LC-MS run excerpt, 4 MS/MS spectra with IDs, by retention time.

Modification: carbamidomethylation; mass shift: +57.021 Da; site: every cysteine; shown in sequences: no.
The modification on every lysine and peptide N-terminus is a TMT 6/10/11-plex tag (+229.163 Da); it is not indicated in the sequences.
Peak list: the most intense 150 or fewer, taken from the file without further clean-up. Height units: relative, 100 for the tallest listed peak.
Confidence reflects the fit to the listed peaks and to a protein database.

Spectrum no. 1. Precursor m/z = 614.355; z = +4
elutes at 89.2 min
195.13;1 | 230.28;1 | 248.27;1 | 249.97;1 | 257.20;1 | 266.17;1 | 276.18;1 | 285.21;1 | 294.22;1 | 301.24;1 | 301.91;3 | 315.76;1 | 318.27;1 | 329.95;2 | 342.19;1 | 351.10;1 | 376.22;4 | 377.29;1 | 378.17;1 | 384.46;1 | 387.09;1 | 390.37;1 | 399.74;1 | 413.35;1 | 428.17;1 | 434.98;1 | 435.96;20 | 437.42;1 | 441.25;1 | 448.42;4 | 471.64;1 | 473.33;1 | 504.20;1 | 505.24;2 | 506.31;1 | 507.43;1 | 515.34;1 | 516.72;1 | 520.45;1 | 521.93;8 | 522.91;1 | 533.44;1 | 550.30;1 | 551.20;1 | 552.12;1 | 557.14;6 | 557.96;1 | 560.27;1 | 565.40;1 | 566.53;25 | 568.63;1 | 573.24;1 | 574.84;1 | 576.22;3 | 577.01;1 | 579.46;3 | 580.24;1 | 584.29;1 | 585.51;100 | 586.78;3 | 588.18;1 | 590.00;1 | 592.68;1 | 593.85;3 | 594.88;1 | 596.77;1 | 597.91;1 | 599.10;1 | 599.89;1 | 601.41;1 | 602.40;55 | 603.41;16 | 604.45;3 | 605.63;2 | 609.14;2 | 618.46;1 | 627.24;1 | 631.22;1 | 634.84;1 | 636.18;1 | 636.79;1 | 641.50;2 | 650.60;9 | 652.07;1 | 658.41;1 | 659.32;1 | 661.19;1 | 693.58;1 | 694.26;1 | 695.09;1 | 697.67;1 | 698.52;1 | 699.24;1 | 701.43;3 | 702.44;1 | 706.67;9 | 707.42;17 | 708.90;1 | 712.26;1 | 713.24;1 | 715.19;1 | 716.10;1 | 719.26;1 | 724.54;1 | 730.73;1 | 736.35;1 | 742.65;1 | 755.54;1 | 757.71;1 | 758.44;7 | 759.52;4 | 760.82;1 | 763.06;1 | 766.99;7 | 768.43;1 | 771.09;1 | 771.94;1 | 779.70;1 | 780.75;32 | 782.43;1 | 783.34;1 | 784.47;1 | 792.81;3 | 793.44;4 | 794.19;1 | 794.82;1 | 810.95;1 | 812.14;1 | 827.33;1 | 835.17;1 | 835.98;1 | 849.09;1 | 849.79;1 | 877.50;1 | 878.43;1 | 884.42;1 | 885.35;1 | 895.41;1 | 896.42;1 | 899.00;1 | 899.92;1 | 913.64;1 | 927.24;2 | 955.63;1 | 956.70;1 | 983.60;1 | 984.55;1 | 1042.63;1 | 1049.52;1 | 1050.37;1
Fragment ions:
376.22	y1 +K
602.40	y3 +PE
301.91	y3++
701.43	y4 +V
758.44	y5 +G
448.42	y6++ +H
792.81	y13++
435.96	b4++
650.60	b9++
780.75	b11++ +LF
566.53	b12+++ +H
927.24	b14++ +GV
706.67	y11++ or b10++
377.29	y1 iso1
603.41	y3 iso1
702.44	y4 iso1
759.52	y5 iso1
Best match: AKPN[Deamidated]GDGSILFHGVPEK
Reliability: fairly high
Modifications: deamidation on N4
Molecular formula: C103[13C]12H183N24[15N]3O31
Matched intensity: 47%
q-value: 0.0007

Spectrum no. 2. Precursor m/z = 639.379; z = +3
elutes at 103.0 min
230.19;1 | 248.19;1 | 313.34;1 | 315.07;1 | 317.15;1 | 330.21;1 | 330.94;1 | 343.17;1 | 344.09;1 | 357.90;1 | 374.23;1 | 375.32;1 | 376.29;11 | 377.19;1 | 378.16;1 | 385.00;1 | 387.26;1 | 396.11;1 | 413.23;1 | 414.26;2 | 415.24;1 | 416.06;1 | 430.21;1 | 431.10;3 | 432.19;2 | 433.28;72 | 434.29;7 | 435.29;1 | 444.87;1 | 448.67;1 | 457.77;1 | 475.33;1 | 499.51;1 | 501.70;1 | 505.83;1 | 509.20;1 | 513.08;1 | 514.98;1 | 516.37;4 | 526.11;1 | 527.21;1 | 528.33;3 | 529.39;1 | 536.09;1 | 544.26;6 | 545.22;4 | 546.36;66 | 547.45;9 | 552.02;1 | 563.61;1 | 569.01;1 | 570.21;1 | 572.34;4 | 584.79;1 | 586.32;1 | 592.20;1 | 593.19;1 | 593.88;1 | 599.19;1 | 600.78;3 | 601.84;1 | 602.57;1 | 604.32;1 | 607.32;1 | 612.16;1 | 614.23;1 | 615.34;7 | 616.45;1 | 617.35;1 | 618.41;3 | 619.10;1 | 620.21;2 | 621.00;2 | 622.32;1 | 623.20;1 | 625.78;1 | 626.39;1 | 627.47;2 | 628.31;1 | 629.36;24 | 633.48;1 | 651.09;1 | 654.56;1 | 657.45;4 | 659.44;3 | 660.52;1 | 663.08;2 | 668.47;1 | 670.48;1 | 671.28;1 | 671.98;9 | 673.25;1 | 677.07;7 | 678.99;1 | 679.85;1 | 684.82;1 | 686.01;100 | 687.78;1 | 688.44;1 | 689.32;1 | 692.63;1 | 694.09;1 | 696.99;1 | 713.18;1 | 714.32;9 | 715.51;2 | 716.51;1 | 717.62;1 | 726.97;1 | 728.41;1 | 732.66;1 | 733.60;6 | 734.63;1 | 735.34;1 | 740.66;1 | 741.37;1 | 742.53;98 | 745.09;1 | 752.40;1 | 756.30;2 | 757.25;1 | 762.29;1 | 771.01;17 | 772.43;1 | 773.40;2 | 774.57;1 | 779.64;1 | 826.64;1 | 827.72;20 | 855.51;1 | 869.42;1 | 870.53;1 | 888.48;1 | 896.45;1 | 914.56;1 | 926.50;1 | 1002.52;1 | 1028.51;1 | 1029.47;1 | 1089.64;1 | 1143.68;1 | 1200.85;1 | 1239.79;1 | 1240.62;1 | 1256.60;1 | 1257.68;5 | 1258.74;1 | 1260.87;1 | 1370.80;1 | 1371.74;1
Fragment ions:
376.29	y1 +K
433.28	y2 +G
546.36	y3 +I
659.44	y4 +I
773.40	y6 +GG
516.37	b3 +NTA
615.34	b4 +V
714.32	b5 +V
414.26	b6++ +I
572.34	b9++ +SNN[Deamidated]
600.78	b10++ +G
1257.68	b11 +G
629.36	b11++
686.01	b12++ +I
742.53	b13++ +I
771.01	b14++ +G
528.33	y3-H2O
677.07	b12-H2O++
733.60	b13-H2O++
377.19	y1 iso1
434.29	y2 iso1
529.39	y3-H2O iso1
547.45	y3 iso1
616.45	b4 iso1
660.52	y4 iso1
715.51	b5 iso1
774.57	y6 iso1
1258.74	b11 iso1
Best match: NTAVVISNN[Deamidated]GGIIGK
Reliability: fairly high
Runners-up: NTAVVISN[Deamidated]NGGIIGK (very low)
Too few site-determining ions to place the modification firmly.
Modifications: deamidation on N9
Molecular formula: C78[13C]8H148N20[15N]2O26
Matched intensity: 81%
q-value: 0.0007

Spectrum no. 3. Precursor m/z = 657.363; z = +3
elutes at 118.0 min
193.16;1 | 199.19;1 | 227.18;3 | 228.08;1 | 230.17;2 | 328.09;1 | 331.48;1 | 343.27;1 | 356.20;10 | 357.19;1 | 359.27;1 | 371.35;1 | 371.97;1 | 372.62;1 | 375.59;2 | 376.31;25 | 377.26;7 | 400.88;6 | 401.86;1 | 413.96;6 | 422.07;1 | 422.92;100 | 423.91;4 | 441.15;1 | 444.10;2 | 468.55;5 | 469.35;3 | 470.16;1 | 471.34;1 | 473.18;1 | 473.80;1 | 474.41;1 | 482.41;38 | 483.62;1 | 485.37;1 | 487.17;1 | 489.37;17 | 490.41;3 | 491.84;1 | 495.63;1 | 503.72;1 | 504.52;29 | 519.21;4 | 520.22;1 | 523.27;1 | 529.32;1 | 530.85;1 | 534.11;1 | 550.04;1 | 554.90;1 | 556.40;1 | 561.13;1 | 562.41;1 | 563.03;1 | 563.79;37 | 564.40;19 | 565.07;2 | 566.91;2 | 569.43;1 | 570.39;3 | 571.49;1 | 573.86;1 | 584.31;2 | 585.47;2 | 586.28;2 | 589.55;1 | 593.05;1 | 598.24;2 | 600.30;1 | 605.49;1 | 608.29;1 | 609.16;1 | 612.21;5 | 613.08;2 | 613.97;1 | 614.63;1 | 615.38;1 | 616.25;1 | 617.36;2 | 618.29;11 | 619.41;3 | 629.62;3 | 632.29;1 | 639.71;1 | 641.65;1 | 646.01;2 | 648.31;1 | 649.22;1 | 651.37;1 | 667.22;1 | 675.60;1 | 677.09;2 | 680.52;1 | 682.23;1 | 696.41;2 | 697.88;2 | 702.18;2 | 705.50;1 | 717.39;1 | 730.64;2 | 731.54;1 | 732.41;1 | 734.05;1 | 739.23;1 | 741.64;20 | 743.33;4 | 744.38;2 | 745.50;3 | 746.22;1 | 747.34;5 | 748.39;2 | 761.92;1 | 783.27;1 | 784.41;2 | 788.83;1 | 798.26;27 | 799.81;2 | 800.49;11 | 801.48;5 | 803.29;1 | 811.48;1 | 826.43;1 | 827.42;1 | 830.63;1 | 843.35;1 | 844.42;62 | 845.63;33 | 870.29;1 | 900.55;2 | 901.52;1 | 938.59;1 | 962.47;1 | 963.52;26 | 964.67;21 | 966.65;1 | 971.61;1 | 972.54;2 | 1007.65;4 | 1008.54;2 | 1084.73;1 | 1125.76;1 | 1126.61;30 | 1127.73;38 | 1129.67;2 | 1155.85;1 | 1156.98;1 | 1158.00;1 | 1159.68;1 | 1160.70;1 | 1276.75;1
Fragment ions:
376.31	y1 +K
489.37	y2 +I
618.29	y3 +Q[Deamidated]
747.34	y4 +E
844.42	y5 +P
422.92	y5++
1007.65	y6 +Y
504.52	y6++
743.33	b5
800.49	b6 +G
400.88	b6++
963.52	b7 +Y
482.41	b7++
1126.61	b8 +Y
563.79	b8++
741.64	b11++ +PEQ[Deamidated]
798.26	b12++ +I
377.26	y1 iso1
490.41	y2 iso1
619.41	y3 iso1
744.38	b5 iso1
748.39	y4 iso1
801.48	b6 iso1
1008.54	y6 iso1
Best match: TLPAMGYYPEQ[Deamidated]IK
Reliability: high
Modifications: deamidation on Q11
Molecular formula: C86[13C]8H146N16[15N]2O25S
Matched intensity: 64%
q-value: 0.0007

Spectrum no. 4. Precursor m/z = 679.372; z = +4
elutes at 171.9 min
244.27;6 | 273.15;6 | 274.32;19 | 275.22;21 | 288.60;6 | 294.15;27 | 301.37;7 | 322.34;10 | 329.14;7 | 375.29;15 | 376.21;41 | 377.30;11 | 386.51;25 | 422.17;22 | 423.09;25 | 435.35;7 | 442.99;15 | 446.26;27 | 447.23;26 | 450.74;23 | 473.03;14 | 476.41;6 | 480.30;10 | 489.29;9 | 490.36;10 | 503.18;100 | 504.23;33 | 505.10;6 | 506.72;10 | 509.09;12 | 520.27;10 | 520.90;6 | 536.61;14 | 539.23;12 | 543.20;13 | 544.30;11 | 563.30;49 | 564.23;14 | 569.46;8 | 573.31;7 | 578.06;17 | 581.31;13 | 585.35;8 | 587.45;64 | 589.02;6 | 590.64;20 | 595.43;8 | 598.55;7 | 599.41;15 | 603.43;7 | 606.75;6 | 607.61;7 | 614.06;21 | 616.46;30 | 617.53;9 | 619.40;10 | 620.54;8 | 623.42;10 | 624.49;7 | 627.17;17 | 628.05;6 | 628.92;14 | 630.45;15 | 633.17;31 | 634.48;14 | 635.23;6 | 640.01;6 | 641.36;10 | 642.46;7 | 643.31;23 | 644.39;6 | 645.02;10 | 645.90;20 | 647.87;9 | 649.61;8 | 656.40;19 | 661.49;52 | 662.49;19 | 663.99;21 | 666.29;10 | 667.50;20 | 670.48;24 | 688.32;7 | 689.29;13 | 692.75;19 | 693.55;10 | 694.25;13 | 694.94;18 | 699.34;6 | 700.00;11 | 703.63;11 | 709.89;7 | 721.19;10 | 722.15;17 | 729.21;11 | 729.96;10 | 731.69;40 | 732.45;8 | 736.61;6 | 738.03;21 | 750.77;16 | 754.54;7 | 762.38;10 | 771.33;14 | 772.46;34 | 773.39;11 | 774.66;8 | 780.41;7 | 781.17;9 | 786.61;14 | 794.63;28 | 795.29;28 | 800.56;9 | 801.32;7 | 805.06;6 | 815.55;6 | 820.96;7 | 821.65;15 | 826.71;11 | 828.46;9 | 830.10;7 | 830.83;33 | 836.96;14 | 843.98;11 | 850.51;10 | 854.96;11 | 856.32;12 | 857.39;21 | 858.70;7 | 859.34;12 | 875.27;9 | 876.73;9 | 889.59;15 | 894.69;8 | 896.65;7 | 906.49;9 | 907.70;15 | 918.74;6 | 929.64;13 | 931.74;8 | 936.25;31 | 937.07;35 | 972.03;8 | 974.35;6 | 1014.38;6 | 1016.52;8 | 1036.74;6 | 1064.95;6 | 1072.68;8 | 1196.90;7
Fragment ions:
375.29	y3 +AER
446.26	y4 +A
503.18	y5 +G
616.46	y6 +L
800.56	y8 +AL
857.39	y9 +G
821.65	y17++
907.70	y19++ +DG
936.25	y20++ +G
301.37	b1 +A
643.31	b4 +QDV
772.46	b5 +E
1072.68	b9
587.45	b10++ +T
780.41	b14++
836.96	b15++ +I
273.15	a1
504.23	y5 iso1
617.53	y6 iso1
644.39	b4 iso1
773.39	b5 iso1
Best match: AQDVEAGDGTTSVVIIAGALLGAAER selected as M+1
Reliability: high
Modifications: only the fixed ones
Molecular formula: C113[13C]4H198N31[15N]O41
Matched intensity: 22%
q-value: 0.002

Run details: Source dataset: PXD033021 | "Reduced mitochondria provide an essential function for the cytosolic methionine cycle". The sample is from Paratrimastix pyriformis. The sample: material: cells; tmt channels: differential centrifugation subcellular fractions (LOPIT). The peptides result from digestion with trypsin. The measurements used Orbitrap Fusion as the mass spectrometer and CID for fragmentation. MS2 resolution: low (0.5 m/z tolerance).